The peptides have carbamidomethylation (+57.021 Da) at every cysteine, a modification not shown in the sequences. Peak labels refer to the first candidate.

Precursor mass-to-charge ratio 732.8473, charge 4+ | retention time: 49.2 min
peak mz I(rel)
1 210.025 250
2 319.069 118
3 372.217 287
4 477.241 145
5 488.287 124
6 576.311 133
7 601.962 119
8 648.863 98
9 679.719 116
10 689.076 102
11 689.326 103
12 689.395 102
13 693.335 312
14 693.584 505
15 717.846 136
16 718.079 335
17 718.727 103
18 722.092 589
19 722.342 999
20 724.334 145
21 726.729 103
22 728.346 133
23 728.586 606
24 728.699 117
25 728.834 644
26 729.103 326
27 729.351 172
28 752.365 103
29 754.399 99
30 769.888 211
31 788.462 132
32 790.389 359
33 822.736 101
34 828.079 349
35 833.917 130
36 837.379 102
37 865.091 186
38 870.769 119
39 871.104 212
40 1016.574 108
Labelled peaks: 372.217 is y6^2+, 769.888 is y12^2+, 833.917 is y13^2+, 601.962 is y14^3+, 728.699 is y17^3+, 752.365 is y18^3+, 790.389 is y19^3+, 828.079 is y20^3+, 870.769 is y21^3+, 693.335 is y22^4+, 319.069 is b2, 728.346 is p-H2O^4+, 728.586 is p-NH3^4+, 693.584 is y22^4+ iso1, 728.834 is p-NH3^4+ iso1, 871.104 is y21^3+ iso1
Proposed sequence: [+43.0058]-DCQLNAHKDHQYQFLEDAVRNQR
Reliability: 0.20
Close rivals: DCQLNAHK[+43.0058]DHQYQFLEDAVRNQR, probability 0.10
The fragments leave the site open.

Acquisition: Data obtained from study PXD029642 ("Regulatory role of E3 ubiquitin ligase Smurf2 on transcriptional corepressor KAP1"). The biological material was derived from Homo sapiens. The sample: strain: HEK293T; material: cells; genotype: FLAG-KAP1 overexpression. Digested with trypsin. Recorded with HCD fragmentation (instrument: Q Exactive).